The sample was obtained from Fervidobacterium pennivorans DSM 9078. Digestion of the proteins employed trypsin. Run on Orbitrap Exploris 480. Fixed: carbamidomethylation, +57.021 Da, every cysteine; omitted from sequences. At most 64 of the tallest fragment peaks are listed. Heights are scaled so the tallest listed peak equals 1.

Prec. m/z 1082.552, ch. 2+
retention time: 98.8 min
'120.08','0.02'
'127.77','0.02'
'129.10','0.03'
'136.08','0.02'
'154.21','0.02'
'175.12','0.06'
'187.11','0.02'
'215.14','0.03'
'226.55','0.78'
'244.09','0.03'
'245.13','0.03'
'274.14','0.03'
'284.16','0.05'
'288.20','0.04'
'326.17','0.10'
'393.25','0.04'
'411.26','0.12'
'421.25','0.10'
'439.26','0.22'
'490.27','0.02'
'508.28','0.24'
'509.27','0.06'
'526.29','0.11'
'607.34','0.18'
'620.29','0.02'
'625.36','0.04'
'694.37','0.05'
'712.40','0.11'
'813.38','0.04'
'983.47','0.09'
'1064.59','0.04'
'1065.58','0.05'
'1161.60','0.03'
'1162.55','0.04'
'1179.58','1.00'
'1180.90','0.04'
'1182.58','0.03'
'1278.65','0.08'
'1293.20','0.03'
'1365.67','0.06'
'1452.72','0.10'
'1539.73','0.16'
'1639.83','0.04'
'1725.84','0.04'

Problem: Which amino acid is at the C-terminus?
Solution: Arginine (R)

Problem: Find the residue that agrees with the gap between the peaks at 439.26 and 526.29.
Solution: The distance between the peaks is 87.03, which fits the residue mass of serine (S), 87.03.

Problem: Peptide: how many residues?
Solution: 20 amino acid residues.

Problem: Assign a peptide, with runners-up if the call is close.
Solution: (pyro)-QLTISVSSSVPVGTYNMEIR
Probability: 99%

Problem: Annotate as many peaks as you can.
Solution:
1179.58 y10
508.28 b5-H2O
439.26 b4
607.34 b6-H2O
1539.73 y14
411.26 a4
712.40 b7
526.29 b5
326.17 b3
1452.72 y13
421.25 b4-H2O
983.47 y8
1278.65 y11
1365.67 y12
175.12 y1
694.37 b7-H2O
284.16 int. SVP
625.36 b6
1725.84 y16
288.20 y2
1162.55 y10-NH3
274.14 int. SVS
187.11 int. SV
136.08 imm Y

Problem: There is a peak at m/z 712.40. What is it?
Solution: That peak, m/z 712.40, is b7: the first 7 residues (QLTISVS), charge 1+.

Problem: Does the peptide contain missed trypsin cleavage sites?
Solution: Zero missed sites.